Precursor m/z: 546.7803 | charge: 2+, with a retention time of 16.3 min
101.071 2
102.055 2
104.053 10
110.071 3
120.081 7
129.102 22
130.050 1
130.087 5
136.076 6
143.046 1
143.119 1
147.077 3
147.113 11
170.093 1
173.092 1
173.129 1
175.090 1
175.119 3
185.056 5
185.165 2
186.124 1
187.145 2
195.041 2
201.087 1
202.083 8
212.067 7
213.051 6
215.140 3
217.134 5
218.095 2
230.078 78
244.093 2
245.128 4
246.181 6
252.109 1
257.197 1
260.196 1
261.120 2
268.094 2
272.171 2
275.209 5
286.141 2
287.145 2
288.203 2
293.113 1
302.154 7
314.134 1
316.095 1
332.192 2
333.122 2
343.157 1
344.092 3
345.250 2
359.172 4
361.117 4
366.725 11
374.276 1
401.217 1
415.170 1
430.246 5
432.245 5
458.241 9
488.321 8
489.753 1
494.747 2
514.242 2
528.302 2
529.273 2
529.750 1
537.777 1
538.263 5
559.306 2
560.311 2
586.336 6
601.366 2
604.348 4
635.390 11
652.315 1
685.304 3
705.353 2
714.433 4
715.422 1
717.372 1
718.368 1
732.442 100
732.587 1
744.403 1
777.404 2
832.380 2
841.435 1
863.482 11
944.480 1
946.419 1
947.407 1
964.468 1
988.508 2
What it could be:
1. DNMPFGGVKK: very strong
Precursor error: +2.5 ppm; Explained intensity: 72%; From protein: Lactaldehyde dehydrogenase (MMP1487, Q6LX65); Position in protein: 430-439; Protein's organism: Methanococcus maripaludis; Order not shown by the fragments: D1-N2
Matched peaks:
104.05: imm. M
120.08: imm. F
129.10: y1-H2O
130.09: y1-NH3
147.11: y1
202.08: a2
212.07: b2-H2O
213.05: b2-NH3
217.13: int(PF-CO)
230.08: b2
245.13: int(PF)
257.20: y2-H2O
275.21: y2
333.12: a3
344.09: b3-NH3
359.17: int(PFGG)
361.12: b3
366.73: y7++
374.28: y3
432.25: y8++
458.24: int(PFGGV)
488.32: y5
537.78: parent-H2O++
538.26: parent-NH3++
586.34: int(PFGGVK)
635.39: y6
715.42: y7-NH3
732.44: y7
863.48: y8

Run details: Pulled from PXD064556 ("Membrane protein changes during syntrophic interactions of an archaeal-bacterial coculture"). The study covers Nitratidesulfovibrio vulgaris str. Hildenborough and Methanococcus maripaludis S2. Recorded for this sample: treatment: monoculture; material: whole cells; medium: CCMA medium, anaerobic, 37 °C; time: stationary phase. Peptides were generated by digestion with trypsin. For these measurements the instrument was Orbitrap Exploris 480 and fragmentation was done by HCD.